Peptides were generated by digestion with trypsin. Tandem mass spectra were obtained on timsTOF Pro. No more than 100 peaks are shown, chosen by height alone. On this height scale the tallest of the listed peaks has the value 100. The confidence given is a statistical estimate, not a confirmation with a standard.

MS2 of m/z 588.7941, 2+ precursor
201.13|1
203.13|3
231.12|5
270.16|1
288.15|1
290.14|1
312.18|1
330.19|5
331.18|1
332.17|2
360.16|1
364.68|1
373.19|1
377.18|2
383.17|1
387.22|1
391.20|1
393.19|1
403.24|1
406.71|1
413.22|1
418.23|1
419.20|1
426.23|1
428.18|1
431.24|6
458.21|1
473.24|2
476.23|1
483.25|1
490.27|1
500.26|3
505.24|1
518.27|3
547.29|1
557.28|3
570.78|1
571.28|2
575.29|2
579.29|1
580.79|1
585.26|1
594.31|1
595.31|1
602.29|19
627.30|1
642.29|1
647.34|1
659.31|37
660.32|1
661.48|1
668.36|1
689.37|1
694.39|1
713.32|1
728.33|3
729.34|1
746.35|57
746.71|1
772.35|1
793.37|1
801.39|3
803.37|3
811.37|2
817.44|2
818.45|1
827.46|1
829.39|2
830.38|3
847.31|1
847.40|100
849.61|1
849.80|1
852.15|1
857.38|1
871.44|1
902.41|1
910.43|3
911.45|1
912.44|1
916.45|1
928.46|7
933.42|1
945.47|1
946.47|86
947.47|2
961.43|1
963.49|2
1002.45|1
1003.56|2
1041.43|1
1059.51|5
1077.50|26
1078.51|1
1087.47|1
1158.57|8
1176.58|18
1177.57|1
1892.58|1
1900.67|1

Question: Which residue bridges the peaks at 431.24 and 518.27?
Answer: Here the gap is 87.03, a match for serine (S) with its residue mass of 87.03.

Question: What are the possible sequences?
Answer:
#1 VMVTSGPQSDR 0.99

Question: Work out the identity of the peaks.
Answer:
m/z 290.14: y2
m/z 377.18: y3
m/z 505.24: y4
m/z 602.29: y5
m/z 659.31: y6
m/z 746.35: y7
m/z 847.40: y8
m/z 946.47: y9
m/z 1077.50: y10
m/z 231.12: b2
m/z 330.19: b3
m/z 431.24: b4
m/z 518.27: b5
m/z 575.29: b6
m/z 585.26: y5-NH3
m/z 642.29: y6-NH3
m/z 728.33: y7-H2O
m/z 829.39: y8-H2O
m/z 928.46: y9-H2O
m/z 312.18: b3-H2O
m/z 413.22: b4-H2O
m/z 500.26: b5-H2O
m/z 557.28: b6-H2O
m/z 490.27: a5
m/z 547.29: a6
m/z 1176.58: precursor
m/z 419.20: internal MVTS
m/z 660.32: y6 isotope
m/z 729.34: y7-H2O isotope
m/z 947.47: y9 isotope
m/z 1078.51: y10 isotope
m/z 1177.57: precursor isotope

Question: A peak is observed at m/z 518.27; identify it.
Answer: You are looking at b5 at m/z 518.27, which corresponds to the first 5 residues (VMVTS), charge 1+.

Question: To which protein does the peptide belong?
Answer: Proteasome subunit beta (L914_03546, W2JLM1), residues 43 to 53; it is shared, with other genes numbering 1.